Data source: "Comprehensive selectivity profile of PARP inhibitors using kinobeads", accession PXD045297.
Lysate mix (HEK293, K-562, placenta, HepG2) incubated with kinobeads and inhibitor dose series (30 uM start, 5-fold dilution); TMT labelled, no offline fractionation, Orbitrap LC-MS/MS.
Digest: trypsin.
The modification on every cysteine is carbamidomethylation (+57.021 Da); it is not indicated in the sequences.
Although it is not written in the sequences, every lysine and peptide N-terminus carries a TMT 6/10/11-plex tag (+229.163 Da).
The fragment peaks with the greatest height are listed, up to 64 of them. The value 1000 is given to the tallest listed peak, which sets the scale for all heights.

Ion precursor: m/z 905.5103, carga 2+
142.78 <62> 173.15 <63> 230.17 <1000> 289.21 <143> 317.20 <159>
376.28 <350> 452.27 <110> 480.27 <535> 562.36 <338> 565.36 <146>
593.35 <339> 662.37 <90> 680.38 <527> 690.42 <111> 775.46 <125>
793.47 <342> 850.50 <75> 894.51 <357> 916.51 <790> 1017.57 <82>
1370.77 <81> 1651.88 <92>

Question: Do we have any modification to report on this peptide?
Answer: No, there is none to report.

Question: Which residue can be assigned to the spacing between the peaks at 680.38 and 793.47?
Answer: Difference 113.09, in line with leucine or isoleucine (L/I) (residue mass 113.08).

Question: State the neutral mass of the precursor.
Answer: It comes to 1809.006 Da, via (m/z − 1.00728) × 2.

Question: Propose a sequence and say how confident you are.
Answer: SYLSLTPEQWK (prob. 99%)

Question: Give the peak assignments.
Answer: {"376.28": "y1+", "562.36": "y2+", "690.42": "y3+", "916.51": "y5+", "1017.57": "y6+", "317.20": "b1+", "480.27": "b2+", "593.35": "b3+", "680.38": "b4+", "793.47": "b5+", "894.51": "b6+", "662.37": "b4-H2O+", "775.46": "b5-H2O+", "289.21": "a1+", "452.27": "a2+", "565.36": "a3+", "230.17": "intact tag"}